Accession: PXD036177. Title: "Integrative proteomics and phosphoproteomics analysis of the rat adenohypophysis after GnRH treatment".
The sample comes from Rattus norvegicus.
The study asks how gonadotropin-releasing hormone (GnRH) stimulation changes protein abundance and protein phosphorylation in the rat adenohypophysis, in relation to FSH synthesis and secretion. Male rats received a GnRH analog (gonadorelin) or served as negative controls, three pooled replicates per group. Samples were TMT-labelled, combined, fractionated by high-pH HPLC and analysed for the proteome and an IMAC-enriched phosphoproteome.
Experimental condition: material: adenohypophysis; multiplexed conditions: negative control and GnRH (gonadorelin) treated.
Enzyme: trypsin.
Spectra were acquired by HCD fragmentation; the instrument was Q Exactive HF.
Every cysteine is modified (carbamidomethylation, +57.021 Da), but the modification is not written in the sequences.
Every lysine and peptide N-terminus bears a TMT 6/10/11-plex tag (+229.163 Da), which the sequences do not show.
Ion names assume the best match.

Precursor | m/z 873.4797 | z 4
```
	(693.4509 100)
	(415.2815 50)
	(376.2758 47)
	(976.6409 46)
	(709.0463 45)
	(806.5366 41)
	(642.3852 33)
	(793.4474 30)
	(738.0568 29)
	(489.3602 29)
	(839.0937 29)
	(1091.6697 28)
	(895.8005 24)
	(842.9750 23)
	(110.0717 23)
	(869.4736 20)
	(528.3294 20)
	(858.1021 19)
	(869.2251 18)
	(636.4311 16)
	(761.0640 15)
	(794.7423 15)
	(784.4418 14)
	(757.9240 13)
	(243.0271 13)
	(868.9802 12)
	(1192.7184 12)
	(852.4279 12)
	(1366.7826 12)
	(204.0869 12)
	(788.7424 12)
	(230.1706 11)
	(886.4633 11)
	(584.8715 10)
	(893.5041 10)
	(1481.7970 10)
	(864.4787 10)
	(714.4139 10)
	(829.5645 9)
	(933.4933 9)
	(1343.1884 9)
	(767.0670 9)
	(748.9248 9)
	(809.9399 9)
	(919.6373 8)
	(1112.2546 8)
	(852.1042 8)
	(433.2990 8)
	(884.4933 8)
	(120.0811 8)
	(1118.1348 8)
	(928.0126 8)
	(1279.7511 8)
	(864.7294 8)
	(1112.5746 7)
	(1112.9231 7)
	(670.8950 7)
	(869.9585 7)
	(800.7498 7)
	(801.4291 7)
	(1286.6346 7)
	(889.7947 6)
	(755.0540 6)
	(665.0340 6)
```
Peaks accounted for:
  693.4509 y4+
  415.2815 b3++
  376.2758 y1+
  976.6409 y7+
  709.0463 b16+++
  806.5366 y5+
  642.3852 b7++
  793.4474 b11++
  738.0568 b17+++
  489.3602 y2+
  839.0937 b20+++
  1091.6697 y8+
  895.8005 b22+++
  842.9750 b12++
  110.0717 imm(H)
  869.4736 parent-NH3++++ iso1
  528.3294 b5++
  858.1021 b21+++
  869.2251 parent-NH3++++
  636.4311 y3+
  784.4418 b11-H2O++
  757.9240 b10++
  868.9802 parent-H2O++++
  1192.7184 y9+
  1366.7826 y11+
  230.1706 cleaved tag
  584.8715 b6++
  893.5041 b13++
  1481.7970 y12+
  714.4139 b9++
  829.5645 b3+
  933.4933 b23+++
  1343.1884 b22++
  767.0670 b18+++
  748.9248 b10-H2O++
  809.9399 y13++
  884.4933 b13-H2O++
  120.0811 imm(F)
  928.0126 b14-H2O++
  1279.7511 y10+
  670.8950 b8++
  800.7498 b19+++
  801.4291 y13-NH3++
  1286.6346 b21++
Call: KIEPELDGSSAVTSHDSSTN[Deamidated]GLIGFIK
Confidence in the match: very strong
Next best: none
Mass error: +2.5 ppm
Bond coverage: 23 of 26
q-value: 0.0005
Source protein: Glucose-6-phosphate isomerase (Gpi, Q6P6V0)
Measured neutral mass: 3489.890 Da